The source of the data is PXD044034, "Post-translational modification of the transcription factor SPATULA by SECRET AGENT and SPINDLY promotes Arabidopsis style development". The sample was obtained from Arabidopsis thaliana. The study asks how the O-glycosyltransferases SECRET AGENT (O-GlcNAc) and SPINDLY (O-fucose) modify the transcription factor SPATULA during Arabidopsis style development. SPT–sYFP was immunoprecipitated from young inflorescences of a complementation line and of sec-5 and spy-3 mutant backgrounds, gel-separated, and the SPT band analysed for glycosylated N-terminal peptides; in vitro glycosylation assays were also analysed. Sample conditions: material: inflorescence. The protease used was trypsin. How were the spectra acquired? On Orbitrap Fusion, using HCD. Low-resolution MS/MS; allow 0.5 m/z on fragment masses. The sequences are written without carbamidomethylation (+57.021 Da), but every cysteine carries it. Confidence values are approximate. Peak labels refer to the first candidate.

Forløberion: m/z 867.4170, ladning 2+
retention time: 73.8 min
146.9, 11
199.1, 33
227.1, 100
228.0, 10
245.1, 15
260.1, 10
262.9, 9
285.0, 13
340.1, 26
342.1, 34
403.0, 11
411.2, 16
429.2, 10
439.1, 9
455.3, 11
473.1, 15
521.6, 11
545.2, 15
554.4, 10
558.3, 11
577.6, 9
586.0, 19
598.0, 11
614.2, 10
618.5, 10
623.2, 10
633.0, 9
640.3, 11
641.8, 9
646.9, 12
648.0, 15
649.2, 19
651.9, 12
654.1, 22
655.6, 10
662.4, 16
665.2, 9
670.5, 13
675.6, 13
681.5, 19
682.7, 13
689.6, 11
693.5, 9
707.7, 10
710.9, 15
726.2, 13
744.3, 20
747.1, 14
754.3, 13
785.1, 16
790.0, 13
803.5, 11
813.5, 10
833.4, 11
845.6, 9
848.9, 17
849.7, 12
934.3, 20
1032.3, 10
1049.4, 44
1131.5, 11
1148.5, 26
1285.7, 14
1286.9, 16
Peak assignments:
mz,ion
146.9,y1 +K
260.1,y2 +L
833.4,y6
934.3,y7 +T
1049.4,y8 +N(+0.98)
1148.5,y9 +V
744.3,y12²⁺ +PEI
473.1,b4
586.0,b5 +I
1032.3,y8-NH3
Top candidate: MDPEIVN(+0.98)TWCNILK
Est. probability: 0.95
Mods: deamidation on N7 | Intensity explained: 19% | Bond coverage: 8 of 13 | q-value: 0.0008 | Residues the ladder does not order: M1-D2, P3-E4, W9-I12